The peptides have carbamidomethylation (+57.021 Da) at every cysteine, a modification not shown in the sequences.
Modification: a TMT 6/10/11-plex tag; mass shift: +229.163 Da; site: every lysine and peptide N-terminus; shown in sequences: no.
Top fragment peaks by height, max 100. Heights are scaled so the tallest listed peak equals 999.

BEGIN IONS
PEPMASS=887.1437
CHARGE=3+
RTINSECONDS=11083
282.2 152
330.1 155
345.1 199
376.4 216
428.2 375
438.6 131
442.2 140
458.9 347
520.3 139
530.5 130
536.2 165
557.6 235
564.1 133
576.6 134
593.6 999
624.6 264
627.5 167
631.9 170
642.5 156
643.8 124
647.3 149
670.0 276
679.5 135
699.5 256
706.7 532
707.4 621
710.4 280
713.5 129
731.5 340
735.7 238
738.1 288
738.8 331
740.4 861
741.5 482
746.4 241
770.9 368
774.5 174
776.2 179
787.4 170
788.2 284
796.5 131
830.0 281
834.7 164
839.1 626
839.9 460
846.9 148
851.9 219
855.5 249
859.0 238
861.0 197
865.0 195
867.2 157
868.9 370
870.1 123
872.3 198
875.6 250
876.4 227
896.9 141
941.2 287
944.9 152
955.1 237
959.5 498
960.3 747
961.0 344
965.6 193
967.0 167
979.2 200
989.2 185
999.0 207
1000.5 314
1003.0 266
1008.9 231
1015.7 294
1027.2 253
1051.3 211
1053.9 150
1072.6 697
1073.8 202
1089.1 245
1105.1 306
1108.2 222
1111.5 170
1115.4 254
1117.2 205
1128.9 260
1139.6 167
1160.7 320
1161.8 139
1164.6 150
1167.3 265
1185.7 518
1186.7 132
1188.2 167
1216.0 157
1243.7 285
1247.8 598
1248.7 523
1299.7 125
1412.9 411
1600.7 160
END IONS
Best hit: DVGETLDLLNLSCLFPLAFHR
Estimated confidence: high
Molecular formula: C118[13C]4H192N29[15N]O34S | Theoretical neutral mass: 2658.4042 Da | Explained intensity: 29% | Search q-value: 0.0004 | Protein's organism: Paratrimastix pyriformis | Residues the ladder does not order: V2-E4, L6-D7, L14-F15, P16-R21
Fragment assignments: 345.1 b1+, 624.6 y10++, 706.7 b11++, 731.5 b5+, 738.1 y12++, 740.4 y6+, 741.5 y6+ iso1, 959.5 b7+, 1000.5 y8+, 1015.7 y17++, 1072.6 b8+, 1073.8 b8+ iso1, 1160.7 y9+, 1161.8 y9+ iso1, 1185.7 b9+, 1186.7 b9+ iso1, 1247.8 y10+, 1248.7 y10+ iso1, 1299.7 b10+, 1412.9 b11+

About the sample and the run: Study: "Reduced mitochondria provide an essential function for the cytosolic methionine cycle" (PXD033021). The specimen is from Paratrimastix pyriformis. Sample details: material: cells; tmt channels: differential centrifugation subcellular fractions (LOPIT). Protein cleavage by trypsin. Fragmentation by CID; spectra measured on Orbitrap Fusion. Fragments were measured at unit resolution, so match them within 0.5 m/z.